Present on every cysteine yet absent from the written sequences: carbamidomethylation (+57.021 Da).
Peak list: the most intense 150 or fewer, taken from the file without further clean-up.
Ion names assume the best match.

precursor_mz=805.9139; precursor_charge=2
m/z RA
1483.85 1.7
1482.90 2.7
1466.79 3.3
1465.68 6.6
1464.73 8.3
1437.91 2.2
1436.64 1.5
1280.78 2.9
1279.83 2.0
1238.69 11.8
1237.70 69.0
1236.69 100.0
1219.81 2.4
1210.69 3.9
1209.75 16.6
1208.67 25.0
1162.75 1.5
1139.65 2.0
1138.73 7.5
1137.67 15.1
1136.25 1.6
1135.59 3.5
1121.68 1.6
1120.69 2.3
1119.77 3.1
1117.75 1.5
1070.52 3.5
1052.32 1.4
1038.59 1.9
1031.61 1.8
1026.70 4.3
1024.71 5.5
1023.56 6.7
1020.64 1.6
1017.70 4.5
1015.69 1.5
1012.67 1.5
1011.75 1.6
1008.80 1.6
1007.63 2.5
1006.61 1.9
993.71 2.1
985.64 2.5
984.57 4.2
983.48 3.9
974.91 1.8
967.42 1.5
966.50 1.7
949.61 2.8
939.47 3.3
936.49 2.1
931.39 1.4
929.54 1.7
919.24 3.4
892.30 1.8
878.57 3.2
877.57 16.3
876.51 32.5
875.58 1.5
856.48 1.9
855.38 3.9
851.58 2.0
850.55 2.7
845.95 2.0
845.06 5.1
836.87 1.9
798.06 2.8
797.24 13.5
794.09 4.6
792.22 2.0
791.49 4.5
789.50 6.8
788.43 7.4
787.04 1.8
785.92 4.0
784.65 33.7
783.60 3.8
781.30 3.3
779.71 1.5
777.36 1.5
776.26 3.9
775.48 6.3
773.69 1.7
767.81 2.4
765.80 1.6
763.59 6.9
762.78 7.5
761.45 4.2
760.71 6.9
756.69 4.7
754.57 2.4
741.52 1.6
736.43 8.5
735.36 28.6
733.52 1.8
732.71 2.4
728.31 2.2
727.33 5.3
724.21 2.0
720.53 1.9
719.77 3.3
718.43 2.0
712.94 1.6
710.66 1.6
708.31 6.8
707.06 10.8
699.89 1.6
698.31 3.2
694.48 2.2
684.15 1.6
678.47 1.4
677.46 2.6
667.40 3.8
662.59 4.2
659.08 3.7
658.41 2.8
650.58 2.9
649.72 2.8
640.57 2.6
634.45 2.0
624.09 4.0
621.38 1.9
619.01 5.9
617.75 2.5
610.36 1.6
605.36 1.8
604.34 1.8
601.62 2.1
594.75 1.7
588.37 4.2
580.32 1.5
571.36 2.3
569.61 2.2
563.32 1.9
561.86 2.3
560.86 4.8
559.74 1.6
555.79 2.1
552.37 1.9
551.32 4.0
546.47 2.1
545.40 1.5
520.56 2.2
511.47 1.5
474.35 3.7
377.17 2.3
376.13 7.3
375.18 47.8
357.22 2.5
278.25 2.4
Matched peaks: 1236.69: b10, 1237.70: b10 isotope, 375.18: y3, 876.51: b7, 735.36: y6, 1208.67: a10, 877.57: b7 isotope, 1137.67: b9, 797.24: precursor-H2O++, 707.06: y11++, 736.43: y6 isotope, 1464.73: b12, 1138.73: b9 isotope, 376.13: y3 isotope, 1023.56: b8, 1465.68: b12 isotope, 1024.71: b8 isotope, 761.45: b6, 588.37: y5, 474.35: y4, 949.61: y8, 850.55: y7, 357.22: y3-H2O, 278.25: y2, 571.36: y5-NH3, 634.45: a5
Putative IDs:
#1 VVFCRVDFNVPMK	0.99
Explained intensity: 52%
Cleavages seen: 9 of 12
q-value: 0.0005
Protein: Phosphoglycerate kinase (pgk, P40924)
Residues: 15-27
Protein's organism: Bacillus subtilis
Neutral mass: 1609.813 Da

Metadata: Sample: Bacillus subtilis subsp. subtilis str. 168. The sample: strain: 168 trp+; material: cells; extract: Lys-C digest; method: LTQ Orbitrap Elite, CID. Fragmentation type: CID. Fragment tolerance: 0.5 m/z.